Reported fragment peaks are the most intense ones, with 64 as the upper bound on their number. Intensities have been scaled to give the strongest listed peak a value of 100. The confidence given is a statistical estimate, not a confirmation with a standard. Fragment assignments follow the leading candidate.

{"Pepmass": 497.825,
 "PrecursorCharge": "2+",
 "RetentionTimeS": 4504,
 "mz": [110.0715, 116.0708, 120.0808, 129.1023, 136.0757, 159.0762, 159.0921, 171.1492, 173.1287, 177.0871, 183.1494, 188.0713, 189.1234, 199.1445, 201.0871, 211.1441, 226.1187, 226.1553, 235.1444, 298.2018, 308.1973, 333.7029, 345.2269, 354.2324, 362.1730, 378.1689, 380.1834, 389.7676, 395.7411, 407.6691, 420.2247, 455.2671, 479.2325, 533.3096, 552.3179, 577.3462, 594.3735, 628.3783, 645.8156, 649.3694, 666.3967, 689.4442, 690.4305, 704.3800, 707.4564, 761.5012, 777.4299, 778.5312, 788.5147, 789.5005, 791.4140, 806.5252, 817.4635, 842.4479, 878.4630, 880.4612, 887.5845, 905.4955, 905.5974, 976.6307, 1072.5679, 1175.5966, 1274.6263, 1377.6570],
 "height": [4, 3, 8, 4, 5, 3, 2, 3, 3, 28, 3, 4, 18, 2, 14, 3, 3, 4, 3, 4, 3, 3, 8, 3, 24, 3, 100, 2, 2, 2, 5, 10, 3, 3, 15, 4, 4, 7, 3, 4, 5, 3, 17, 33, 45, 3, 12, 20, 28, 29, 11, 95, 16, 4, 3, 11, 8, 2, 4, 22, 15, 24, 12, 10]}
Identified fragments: 189.1234 = y2; 226.1187 = b2; 594.3735 = b5; 707.4564 = b6; 354.2324 = b6²⁺; 806.5252 = b7; 905.5974 = b8; 577.3462 = b5-NH3; 689.4442 = b6-H2O; 690.4305 = b6-NH3; 345.2269 = b6-H2O²⁺; 788.5147 = b7-H2O; 789.5005 = b7-NH3; 887.5845 = b8-H2O; 778.5312 = a7
Proposed sequence: QPRVLLVVA
Probability correct: 99%
Modified residues: none | Intensity explained: 38% | Bonds covered: 5 of 8 | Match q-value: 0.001 | Protein match: Apolipoprotein C-III (APOC3, P02656) | Species: Homo sapiens | Order taken from the database: Q1-P2, R3-L5

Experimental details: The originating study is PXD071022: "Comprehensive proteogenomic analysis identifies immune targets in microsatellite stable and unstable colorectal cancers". This sample is of Homo sapiens origin. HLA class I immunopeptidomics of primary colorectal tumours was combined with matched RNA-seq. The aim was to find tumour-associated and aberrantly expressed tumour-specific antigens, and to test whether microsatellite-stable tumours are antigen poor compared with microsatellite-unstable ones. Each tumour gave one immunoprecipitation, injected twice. Undigested sample; no protease applied. Mass spectrometer: Orbitrap Ascend.